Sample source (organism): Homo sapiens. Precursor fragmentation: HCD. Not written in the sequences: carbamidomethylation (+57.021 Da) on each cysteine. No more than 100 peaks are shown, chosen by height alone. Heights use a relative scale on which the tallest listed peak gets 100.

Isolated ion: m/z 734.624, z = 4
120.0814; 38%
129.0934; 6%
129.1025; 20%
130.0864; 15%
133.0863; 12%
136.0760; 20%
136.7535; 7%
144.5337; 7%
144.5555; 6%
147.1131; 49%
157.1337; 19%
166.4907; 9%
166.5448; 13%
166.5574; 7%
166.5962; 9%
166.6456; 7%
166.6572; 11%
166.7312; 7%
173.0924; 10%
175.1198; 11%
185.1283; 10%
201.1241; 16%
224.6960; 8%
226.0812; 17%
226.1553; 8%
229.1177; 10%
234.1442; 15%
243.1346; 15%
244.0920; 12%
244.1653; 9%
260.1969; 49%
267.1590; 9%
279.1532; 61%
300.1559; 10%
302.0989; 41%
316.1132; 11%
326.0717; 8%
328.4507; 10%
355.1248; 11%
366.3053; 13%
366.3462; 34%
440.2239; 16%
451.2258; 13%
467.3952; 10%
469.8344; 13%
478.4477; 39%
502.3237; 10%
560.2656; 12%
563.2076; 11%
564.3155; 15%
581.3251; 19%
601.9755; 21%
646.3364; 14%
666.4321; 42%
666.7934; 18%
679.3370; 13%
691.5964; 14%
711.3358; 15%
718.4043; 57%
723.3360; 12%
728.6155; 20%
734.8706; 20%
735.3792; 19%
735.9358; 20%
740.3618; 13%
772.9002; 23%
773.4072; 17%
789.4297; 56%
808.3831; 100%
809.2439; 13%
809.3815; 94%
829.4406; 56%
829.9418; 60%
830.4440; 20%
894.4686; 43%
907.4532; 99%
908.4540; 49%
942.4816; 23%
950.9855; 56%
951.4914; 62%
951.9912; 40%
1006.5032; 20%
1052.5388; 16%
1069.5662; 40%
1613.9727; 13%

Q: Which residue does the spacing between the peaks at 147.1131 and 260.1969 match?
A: A residue mass of 113.0841, that of leucine or isoleucine (L/I), matches the observed gap of 113.0838.

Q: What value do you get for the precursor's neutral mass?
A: The value is 2934.467 Da, the product of (m/z − 1.00728) and 4.

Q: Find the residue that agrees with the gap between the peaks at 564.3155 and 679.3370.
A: It works out to 115.0215, which fits aspartate (D) (residue mass 115.0269).

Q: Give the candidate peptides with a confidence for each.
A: AIEHIDEVQNEIDRLNEQASEEILK
Match confidence: 99%
Also possible: none

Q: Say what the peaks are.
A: 129.10 [y1-H2O], 130.09 [y1-NH3], 147.11 [y1], 157.13 [a2], 185.13 [b2], 201.12 [ID-CO internal], 226.08 [NE-H2O internal], 229.12 [ID internal], 243.13 [IE internal], 244.09 [NE internal], 260.20 [y2], 451.23 [b4], 502.32 [y4], 564.32 [b5], 679.34 [b6], 718.40 [y6], 772.90 [y13 2+], 773.41 [y13 2+ M+1], 789.43 [y7], 808.38 [b7], 809.38 [b7 M+1], 829.44 [y14 2+], 829.94 [y14 2+ M+1], 830.44 [y14 2+ M+2], 907.45 [b8], 908.45 [b8 M+1], 950.99 [y16 2+], 951.49 [y16 2+ M+1], 951.99 [y16 2+ M+2], 1006.50 [y17-NH3 2+]

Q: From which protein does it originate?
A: Protein SET (SET, Q01105), residues 44 to 68.

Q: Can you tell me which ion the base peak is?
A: m/z 808.3831 corresponds to b7, i.e. the first 7 residues (AIEHIDE), charge 1+.